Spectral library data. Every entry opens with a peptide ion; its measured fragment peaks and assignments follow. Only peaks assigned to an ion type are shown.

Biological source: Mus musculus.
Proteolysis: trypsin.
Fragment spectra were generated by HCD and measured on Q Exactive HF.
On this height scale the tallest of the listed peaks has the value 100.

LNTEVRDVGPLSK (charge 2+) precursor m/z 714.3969
102.055 16 <imm(E)>
129.103 55 <y1-H2O>
130.087 28 <y1-NH3>
147.113 80 <y1>
216.136 14 <y2-H2O>
228.135 19 <b2>
234.145 100 <y2>
268.166 16 <int GPL>
444.285 23 <y4>
501.305 19 <y5>
600.374 16 <y6>
600.834 15 <y11(2+)>
657.853 14 <y12(2+)>
705.386 22 <precursor-H2O(2+)>
705.893 31 <precursor-NH3(2+)>
828.423 31 <b7>
927.482 15 <b8>
984.516 44 <b9>
1194.645 43 <b11>
1200.665 14 <y11>
1281.683 15 <b12>
Confidence: confident

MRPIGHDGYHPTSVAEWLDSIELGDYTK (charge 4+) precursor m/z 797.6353
110.072 7 <imm(H)>
129.102 11 <y1-H2O>
130.086 7 <y1-NH3>
136.076 14 <imm(Y)>
147.113 19 <y1>
159.092 69 <imm(W)>
173.129 12 <int SI-CO>
201.123 12 <int SI>
229.118 14 <int LD>
243.135 6 <int IE>
248.160 6 <y2>
411.225 14 <y3>
415.195 6 <int WLD>
526.252 7 <y4>
583.272 40 <y5>
692.362 7 <b6>
696.358 28 <y6>
765.868 9 <b14-H2O(2+)>
766.368 12 <b14-NH3(2+)>
774.871 14 <b14(2+)>
789.378 10 <b7-H2O>
807.383 13 <b7>
810.385 22 <b15(2+)>
825.398 41 <y7>
860.922 8 <y15-H2O(2+)>
865.921 6 <b16-H2O(2+)>
866.418 9 <b16-H2O(2+) 13C>
874.910 100 <b16(2+)>
938.474 9 <y8>
967.954 30 <b17(2+)>
1024.482 7 <b18(2+)>
1025.524 19 <y9>
1116.509 12 <b20-H2O(2+)>
1122.535 8 <y10-H2O>
1125.530 6 <b20(2+)>
1140.542 36 <y10>
1164.531 12 <b10>
1253.616 10 <y11>
Confidence: confident